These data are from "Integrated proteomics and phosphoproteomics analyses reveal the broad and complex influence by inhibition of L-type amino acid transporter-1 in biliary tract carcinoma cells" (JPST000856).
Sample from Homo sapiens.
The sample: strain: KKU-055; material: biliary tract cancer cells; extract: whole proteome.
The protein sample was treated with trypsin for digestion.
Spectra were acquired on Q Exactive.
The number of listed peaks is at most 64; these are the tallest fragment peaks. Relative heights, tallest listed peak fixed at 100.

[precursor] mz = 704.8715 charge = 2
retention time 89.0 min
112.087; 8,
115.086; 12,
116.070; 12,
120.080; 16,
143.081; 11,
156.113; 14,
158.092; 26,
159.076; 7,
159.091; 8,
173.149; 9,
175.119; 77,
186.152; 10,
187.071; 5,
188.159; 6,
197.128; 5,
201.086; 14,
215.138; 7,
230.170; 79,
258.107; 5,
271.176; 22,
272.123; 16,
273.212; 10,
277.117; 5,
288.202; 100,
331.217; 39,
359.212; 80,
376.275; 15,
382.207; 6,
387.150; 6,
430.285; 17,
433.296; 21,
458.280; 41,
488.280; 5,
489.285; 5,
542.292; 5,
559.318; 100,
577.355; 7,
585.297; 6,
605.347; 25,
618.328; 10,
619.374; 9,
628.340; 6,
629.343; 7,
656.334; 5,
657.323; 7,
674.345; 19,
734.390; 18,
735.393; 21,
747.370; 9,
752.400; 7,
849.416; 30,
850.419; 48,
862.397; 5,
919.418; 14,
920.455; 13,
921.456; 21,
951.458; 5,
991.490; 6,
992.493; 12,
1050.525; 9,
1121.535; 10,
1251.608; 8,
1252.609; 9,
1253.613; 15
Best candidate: no confident match